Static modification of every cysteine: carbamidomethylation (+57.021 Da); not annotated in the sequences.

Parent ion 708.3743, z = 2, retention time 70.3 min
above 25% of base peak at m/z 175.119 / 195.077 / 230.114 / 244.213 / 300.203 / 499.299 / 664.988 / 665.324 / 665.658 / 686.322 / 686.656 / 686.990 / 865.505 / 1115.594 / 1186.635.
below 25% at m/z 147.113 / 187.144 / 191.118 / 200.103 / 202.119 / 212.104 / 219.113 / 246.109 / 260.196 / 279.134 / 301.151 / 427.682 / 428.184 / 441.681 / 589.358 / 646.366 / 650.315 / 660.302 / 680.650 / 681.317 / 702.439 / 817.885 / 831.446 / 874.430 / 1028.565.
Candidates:
  TQASYYLTEVLK | very high
Molecular formula: C65H102N14O21 | Monoisotopic mass: 1414.7344 Da | Bond coverage: 8 of 11 | Protein match: Exportin 1 family protein (EHI_107080, C4M149) | Protein positions: 22-33 | Protein's organism: Entamoeba histolytica | Observed mass: 1414.734 Da | Residues whose order the peaks leave open: T1-Q2, T8-V10
Assigned peaks: {"147.113": "y(1)", "202.119": "a(2)", "212.104": "b(2)-H2O", "230.114": "b(2)", "260.196": "y(2)", "301.151": "b(3)", "589.358": "y(5)", "702.439": "y(6)", "865.505": "y(7)", "1028.565": "y(8)", "1115.594": "y(9)", "1186.635": "y(10)"}

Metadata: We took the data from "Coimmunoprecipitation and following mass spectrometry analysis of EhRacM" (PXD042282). Sample origin: Entamoeba histolytica HM-1:IMSS. Sample conditions: strain: HM-1:IMSS; material: trophozoites; genotype: HA-EhRacM overexpression; treatment: DSP crosslinking; medium: BIS medium; extract: anti-HA co-immunoprecipitation eluate. Proteolysis was carried out with trypsin. Instrument = Orbitrap Fusion Lumos.